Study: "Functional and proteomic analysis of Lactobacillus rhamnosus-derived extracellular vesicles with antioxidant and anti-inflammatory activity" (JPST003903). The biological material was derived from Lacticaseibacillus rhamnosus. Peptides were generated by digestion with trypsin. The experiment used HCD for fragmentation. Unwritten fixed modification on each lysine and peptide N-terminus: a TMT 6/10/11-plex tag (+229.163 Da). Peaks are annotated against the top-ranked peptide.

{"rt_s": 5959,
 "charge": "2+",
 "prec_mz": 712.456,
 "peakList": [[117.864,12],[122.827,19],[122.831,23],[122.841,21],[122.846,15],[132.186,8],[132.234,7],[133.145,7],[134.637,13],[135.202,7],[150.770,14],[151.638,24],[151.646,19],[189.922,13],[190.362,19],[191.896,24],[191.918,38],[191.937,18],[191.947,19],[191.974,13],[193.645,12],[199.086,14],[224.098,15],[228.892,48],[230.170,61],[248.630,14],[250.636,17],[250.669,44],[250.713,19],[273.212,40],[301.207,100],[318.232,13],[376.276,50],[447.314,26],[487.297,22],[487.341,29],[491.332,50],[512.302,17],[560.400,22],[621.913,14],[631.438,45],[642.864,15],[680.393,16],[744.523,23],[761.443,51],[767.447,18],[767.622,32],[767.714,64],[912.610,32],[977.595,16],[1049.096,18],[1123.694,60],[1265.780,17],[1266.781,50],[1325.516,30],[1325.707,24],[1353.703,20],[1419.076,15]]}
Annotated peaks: y1 +K at 376.276, y2 +A at 447.314, y3 +L at 560.400, y4 +A at 631.438, y5 +L at 744.523, y7 +PA at 912.610, y9 +PN at 1123.694, b1 +A at 301.207, b3 +PN at 512.302, b5 +PA at 680.393, b8 +LAL at 977.595, a1 at 273.212, cleaved tag at 230.170
Leading candidate: APNPALALAK
Certainty: 99%
Modified residues: only the fixed ones
Formula: C60[13C]8H116N14[15N]2O16
Matched intensity: 34%
Bonds covered: 7 of 9
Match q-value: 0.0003
Protein's organism: Lacticaseibacillus rhamnosus
Observed mass: 1422.897 Da